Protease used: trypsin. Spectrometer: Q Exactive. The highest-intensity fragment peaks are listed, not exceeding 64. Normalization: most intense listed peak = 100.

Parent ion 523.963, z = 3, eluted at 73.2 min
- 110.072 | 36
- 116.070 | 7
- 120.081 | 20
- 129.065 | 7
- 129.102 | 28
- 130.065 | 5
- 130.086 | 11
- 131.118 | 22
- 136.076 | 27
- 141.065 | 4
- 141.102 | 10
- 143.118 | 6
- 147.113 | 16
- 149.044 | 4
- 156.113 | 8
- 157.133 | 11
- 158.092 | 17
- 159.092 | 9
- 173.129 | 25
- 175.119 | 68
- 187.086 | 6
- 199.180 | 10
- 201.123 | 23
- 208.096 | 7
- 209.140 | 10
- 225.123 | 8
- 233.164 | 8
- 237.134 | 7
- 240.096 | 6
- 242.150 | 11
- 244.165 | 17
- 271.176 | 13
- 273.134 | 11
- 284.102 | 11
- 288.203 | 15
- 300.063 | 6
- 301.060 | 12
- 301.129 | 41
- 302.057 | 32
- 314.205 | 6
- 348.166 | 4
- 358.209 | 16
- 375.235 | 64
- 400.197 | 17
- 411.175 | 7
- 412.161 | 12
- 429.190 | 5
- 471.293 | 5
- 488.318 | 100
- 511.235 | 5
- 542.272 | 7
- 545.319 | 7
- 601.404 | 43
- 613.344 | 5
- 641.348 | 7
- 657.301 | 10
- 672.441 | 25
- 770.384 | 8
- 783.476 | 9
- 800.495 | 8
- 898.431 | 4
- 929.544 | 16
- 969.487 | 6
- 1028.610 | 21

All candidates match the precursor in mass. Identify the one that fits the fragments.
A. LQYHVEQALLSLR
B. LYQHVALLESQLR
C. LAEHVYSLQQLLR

Answer: A (LQYHVEQALLSLR).

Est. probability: 99%
Assigned peaks: 488.318: y4 | 175.119: y1 | 375.235: y3 | 601.404: y5 | 301.129: internal YH | 110.072: H immonium | 136.076: Y immonium | 672.441: y6 | 173.129: internal LS-CO | 201.123: internal LS | 1028.610: y9 | 158.092: y1-NH3 | 400.197: internal YHV | 358.209: y3-NH3 | 929.544: y8 | 288.203: y2 | 271.176: y2-NH3 | 273.134: internal YH-CO | 242.150: b2 | 209.140: internal HV-CO | 783.476: y7-NH3 | 225.123: b2-NH3 | 800.495: y7 | 770.384: b6 | 542.272: b4 | 237.134: internal HV | 969.487: b8 | 314.205: internal LLS | 429.190: internal QYH | 471.293: y4-NH3